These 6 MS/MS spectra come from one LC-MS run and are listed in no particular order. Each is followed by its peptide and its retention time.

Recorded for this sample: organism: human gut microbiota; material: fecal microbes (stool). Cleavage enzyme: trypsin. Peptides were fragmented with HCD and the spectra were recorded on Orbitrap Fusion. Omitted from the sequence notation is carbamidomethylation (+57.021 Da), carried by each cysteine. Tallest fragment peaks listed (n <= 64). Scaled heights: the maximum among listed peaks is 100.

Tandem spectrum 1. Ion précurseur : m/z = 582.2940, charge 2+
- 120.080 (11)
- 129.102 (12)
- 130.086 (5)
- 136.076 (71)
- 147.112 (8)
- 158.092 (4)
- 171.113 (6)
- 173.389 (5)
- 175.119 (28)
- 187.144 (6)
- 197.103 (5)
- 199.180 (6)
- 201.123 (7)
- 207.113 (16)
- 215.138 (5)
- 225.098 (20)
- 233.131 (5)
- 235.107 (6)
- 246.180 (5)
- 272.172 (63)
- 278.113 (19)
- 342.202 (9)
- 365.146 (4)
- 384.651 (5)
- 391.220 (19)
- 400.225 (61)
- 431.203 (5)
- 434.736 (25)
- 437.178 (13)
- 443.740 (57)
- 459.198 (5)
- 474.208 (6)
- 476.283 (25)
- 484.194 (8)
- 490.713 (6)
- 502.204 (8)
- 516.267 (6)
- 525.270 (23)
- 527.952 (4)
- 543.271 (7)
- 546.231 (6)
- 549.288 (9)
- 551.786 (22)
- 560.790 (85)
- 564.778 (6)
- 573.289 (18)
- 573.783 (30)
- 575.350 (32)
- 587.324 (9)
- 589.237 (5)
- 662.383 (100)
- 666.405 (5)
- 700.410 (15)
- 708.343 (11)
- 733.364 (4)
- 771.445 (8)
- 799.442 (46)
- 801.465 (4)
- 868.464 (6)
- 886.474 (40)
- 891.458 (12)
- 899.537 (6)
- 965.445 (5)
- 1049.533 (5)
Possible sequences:
* (+43.01)-AYSHSVSLTR	85%
Fragment assignments: y_6 at 662.383 | immonium Y at 136.076 | y_7(2+) at 400.225 | y_8(2+) at 443.740 | y_7 at 799.442 | y_8 at 886.474 | y_5 at 575.350 | parent-17(2+) at 573.783 | y_1 at 175.119 | y_8-18(2+) at 434.736 | y_4 at 476.283 | y_9(2+) at 525.270 | int(SH) at 225.098 | y_7-18(2+) at 391.220 | b_2 at 278.113 | parent-18(2+) at 573.289 | b_4 at 502.204 | b_4-18 at 484.194 | int(SL) at 201.123 | y_9-18(2+) at 516.267 | int(LT-28) at 187.144 | a_4 at 474.208 | y_8-18 at 868.464 | y_9 at 1049.533 | int(SH-28) at 197.103 | b_5 at 589.237 | int(LT) at 215.138 | b_3 at 365.146 | y_1-17 at 158.092
Eluted at 57.0 min

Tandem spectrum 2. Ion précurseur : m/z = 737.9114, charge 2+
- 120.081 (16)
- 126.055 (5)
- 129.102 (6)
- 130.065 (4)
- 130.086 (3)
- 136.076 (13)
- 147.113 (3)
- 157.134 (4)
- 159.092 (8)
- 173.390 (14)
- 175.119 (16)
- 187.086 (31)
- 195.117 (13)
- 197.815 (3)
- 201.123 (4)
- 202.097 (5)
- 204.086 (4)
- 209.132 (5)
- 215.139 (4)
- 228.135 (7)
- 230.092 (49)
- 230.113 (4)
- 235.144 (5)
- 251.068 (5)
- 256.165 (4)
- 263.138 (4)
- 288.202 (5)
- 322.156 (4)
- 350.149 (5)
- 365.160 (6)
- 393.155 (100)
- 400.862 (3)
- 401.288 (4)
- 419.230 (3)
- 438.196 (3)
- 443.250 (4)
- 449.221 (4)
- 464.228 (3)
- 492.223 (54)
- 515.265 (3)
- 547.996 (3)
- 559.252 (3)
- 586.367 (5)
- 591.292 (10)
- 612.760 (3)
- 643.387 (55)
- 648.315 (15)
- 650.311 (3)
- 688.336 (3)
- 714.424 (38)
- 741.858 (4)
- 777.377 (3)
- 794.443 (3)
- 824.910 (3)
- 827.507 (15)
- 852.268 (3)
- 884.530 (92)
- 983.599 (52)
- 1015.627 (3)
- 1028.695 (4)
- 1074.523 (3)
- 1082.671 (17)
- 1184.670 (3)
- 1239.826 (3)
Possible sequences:
* (+43.01)-WYVVGLAGNAILR	90%
Fragment assignments: b_2 at 393.155 | y_9 at 884.530 | y_6 at 643.387 | b_3 at 492.223 | y_10 at 983.599 | b_1 at 230.092 | y_7 at 714.424 | y_11 at 1082.671 | y_1 at 175.119 | b_5 at 648.315 | y_8 at 827.507 | immonium Y at 136.076 | b_4 at 591.292 | immonium W at 159.092 | a_2 at 365.160 | y_5 at 586.367 | y_2 at 288.202 | a_1 at 202.097 | int(YV-28) at 235.144 | int(VVG) at 256.165 | y_3 at 401.288 | int(YV) at 263.138 | a_3 at 464.228 | int(YVVG) at 419.230
Eluted at 213.8 min

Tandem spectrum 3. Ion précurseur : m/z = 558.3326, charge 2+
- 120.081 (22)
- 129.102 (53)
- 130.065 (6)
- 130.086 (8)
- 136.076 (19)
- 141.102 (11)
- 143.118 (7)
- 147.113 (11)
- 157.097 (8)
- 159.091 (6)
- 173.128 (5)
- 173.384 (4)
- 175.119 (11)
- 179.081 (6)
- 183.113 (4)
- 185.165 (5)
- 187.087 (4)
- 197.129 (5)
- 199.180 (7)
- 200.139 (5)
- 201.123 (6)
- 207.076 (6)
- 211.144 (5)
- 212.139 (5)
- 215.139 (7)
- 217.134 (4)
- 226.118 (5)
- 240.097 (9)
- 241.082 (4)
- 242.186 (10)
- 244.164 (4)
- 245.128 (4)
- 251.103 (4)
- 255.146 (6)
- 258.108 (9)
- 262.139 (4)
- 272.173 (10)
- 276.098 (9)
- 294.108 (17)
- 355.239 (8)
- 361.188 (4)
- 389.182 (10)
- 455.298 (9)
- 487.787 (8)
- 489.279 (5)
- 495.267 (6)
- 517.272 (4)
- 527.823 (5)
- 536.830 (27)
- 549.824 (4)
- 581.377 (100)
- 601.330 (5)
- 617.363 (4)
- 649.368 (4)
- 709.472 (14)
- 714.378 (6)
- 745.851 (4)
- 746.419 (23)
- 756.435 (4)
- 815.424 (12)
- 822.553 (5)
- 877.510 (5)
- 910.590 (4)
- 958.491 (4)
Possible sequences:
* (+43.01)-YSLKPLVPR	85%
Fragment assignments: y_5 at 581.377 | immonium Y at 136.076 | b_2 at 294.108 | y_6 at 709.472 | y_1 at 175.119 | y_2 at 272.173 | b_3-18 at 389.182 | y_8(2+) at 455.298 | b_2-18 at 276.098 | y_6(2+) at 355.239 | a_1 at 179.081 | y_2-17 at 255.146 | b_1 at 207.076 | y_7 at 822.553 | b_4-18 at 517.272 | parent-17(2+) at 549.824
Eluted at 98.6 min

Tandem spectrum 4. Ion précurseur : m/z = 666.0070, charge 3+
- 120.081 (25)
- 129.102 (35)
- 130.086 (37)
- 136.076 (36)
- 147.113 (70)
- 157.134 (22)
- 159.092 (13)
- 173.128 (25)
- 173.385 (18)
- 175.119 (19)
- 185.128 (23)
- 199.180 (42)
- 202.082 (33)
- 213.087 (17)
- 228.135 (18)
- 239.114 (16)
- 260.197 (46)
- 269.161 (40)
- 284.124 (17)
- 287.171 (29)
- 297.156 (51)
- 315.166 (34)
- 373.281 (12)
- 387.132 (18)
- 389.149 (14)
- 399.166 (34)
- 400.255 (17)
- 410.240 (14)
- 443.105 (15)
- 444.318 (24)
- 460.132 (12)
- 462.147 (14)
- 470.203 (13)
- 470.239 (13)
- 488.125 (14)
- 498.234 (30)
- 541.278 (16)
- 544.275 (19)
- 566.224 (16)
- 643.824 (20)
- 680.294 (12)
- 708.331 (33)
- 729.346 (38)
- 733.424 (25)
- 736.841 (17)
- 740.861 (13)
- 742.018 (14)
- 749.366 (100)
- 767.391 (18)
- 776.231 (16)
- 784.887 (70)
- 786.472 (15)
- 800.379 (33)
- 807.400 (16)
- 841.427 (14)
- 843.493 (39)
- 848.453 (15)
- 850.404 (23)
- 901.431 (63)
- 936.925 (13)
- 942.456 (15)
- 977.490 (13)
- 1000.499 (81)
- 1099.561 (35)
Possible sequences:
* GGSLIAPDWVVTAGHCISR	99%
Fragment assignments: y_13(2+) at 749.366 | y_9 at 1000.499 | y_14(2+) at 784.887 | y_8 at 901.431 | b_4-18 at 297.156 | y_6 at 729.346 | y_10 at 1099.561 | b_4 at 315.166 | int(PDW) at 399.166 | b_3 at 202.082 | y_7 at 800.379 | int(PDWV) at 498.234 | a_4 at 287.171 | y_1 at 175.119 | int(APD) at 284.124 | y_10-18(2+) at 541.278 | y_15(2+) at 841.427 | b_5-18 at 410.240 | int(APDW) at 470.203 | immonium W at 159.092
Eluted at 144.0 min

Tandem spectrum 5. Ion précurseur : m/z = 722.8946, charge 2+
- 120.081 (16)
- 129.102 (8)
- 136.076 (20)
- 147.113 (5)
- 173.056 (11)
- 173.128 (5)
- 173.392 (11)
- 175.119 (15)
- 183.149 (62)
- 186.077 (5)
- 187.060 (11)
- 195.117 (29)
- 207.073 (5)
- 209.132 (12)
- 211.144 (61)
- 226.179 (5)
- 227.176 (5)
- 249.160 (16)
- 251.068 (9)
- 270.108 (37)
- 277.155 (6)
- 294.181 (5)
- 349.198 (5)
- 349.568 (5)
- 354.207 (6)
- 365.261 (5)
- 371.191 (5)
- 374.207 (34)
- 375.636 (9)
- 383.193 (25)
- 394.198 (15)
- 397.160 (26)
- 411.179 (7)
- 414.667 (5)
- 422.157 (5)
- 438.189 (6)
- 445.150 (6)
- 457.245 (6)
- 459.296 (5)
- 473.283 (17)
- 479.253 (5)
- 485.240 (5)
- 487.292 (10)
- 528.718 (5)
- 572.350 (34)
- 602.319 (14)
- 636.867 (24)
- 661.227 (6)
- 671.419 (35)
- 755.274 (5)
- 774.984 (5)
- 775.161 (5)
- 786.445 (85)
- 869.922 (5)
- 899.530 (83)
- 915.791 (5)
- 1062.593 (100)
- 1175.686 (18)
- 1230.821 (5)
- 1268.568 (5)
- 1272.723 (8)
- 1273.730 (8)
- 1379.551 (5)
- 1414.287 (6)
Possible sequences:
* (+43.01)-EPLYLDVVNALR	90%
Fragment assignments: y_9 at 1062.593 | y_7 at 786.445 | y_8 at 899.530 | int(PL-28) at 183.149 | int(PL) at 211.144 | b_2 at 270.108 | y_6 at 671.419 | int(PLY) at 374.207 | y_5 at 572.350 | b_3 at 383.193 | y_11(2+) at 636.867 | immonium Y at 136.076 | y_10 at 1175.686 | y_4 at 473.283 | int(LY-28) at 249.160 | y_1 at 175.119 | int(PLYLD) at 602.319 | b_1 at 173.056 | int(PLYL) at 487.292 | y_11 M+1 at 1273.730 | y_11 at 1272.723 | int(LY) at 277.155
Eluted at 214.4 min

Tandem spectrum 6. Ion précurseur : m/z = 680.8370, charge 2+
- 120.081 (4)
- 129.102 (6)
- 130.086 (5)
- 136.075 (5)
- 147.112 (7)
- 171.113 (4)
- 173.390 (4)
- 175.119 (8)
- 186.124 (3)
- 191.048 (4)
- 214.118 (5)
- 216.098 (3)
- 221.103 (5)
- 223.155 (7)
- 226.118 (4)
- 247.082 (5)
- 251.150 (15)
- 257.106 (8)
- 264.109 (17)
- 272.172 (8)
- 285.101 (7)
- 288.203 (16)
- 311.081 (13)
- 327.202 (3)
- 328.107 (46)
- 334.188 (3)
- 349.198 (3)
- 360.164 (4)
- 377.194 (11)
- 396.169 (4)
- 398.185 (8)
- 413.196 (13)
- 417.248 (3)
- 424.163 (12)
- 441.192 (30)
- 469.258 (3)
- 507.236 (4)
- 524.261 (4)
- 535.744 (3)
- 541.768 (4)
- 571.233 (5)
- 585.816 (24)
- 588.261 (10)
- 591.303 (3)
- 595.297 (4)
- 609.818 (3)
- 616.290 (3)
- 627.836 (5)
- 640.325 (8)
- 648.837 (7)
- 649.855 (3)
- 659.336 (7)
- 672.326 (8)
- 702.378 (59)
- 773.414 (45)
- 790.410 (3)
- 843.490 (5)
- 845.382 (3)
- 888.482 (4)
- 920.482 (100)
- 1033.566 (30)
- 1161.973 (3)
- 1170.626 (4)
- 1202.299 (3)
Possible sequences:
* (+43.01)-M(+15.99)HLFAPSTELR	90%
Fragment assignments: y_8 at 920.482 | y_6 at 702.378 | b_2 at 328.107 | y_7 at 773.414 | y_9 at 1033.566 | b_3 at 441.192 | y_10(2+) at 585.816 | b_2-64 at 264.109 | y_2 at 288.203 | int(HL) at 251.150 | a_3 at 413.196 | b_3-64 at 377.194 | b_4 at 588.261 | parent-17(2+) at 672.326 | y_1 at 175.119 | parent-64(2+) at 648.837 | int(HL-28) at 223.155 | immonium F at 120.081 | b_4-64 at 524.261 | y_10 at 1170.626 | b_5-64 at 595.297 | b_1 at 191.048 | int(HLFA) at 469.258 | y_3 at 417.248
Eluted at 93.8 min